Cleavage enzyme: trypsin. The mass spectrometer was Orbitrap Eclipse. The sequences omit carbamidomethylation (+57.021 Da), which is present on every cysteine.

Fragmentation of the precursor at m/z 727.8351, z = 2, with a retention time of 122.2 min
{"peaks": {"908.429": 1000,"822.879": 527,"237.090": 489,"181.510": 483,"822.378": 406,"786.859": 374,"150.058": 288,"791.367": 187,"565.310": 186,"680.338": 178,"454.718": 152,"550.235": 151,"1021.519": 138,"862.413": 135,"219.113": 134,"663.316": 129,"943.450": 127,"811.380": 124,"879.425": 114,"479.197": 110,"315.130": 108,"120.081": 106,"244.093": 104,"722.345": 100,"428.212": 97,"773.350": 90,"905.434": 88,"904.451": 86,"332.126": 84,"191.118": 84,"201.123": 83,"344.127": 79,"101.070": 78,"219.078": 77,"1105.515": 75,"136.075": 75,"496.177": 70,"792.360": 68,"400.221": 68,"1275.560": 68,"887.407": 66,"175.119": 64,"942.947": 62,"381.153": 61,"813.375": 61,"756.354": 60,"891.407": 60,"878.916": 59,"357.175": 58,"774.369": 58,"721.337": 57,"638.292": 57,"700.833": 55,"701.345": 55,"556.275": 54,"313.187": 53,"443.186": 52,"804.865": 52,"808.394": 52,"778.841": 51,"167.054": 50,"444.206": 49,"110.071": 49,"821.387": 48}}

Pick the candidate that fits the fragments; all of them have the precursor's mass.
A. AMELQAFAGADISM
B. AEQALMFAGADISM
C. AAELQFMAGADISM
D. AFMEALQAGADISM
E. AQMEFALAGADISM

AFMEALQAGADISM, option D. Compare the matched b and y ions: 7 for A, 6 for B, 5 for C, 11 for D and 5 for E.

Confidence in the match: near certain
Marked peaks:
- 101.070: Imm-Q
- 120.081: Imm-F
- 150.058: y1
- 191.118: a2
- 219.078: y2-H2O
- 219.113: b2
- 237.090: y2
- 244.093: internal-GAD
- 313.187: internal-ALQ
- 315.130: internal-AGAD
- 332.126: internal-MEA
- 357.175: internal-GADI
- 479.197: b4
- 550.235: b5
- 663.316: b6
- 773.350: b7-H2O
- 791.367: b7
- 792.360: y8
- 862.413: b8
- 905.434: y9
- 1105.515: b11